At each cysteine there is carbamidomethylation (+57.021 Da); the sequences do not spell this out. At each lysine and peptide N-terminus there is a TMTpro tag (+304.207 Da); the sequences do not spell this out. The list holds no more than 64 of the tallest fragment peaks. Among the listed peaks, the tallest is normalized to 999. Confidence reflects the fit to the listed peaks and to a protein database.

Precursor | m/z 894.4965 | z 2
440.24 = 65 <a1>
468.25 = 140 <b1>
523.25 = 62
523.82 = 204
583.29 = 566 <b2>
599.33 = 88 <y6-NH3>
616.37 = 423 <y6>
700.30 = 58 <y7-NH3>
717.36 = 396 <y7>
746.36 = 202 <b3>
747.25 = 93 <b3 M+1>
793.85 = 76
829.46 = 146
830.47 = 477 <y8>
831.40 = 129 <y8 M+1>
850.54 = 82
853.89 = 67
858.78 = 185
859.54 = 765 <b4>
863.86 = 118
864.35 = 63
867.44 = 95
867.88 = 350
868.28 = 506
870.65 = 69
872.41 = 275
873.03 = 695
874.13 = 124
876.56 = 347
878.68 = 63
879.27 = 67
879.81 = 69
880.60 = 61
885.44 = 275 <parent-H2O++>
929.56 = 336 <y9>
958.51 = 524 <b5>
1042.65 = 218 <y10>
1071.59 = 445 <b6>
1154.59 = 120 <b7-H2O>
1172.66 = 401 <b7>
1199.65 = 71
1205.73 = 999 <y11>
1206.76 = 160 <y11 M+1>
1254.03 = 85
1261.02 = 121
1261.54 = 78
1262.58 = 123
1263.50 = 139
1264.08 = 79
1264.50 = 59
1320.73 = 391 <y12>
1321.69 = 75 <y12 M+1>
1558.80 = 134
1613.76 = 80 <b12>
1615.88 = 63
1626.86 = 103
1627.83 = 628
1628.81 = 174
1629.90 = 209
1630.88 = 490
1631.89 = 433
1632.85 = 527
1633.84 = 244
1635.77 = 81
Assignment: YDYLVLTPGSVTR 99%
PTMs: only the fixed ones | Explained intensity: 50% | Bond coverage: 8 of 12 | Source protein: NADH dehydrogenase (KY5_0937, A0A291Q392) | Neutral mass: 1786.978 Da | Order taken from the database: P8-T12

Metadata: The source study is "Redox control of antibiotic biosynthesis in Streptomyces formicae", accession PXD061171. Organism(s): Streptomyces formicae. Conditions of this sample: material: whole-cell biomass; medium: SFM agar; time: 5 days growth. Proteolysis: trypsin. Fragment spectra were generated by CID and measured on Orbitrap Eclipse. Fragment m/z values are accurate only to about 0.5.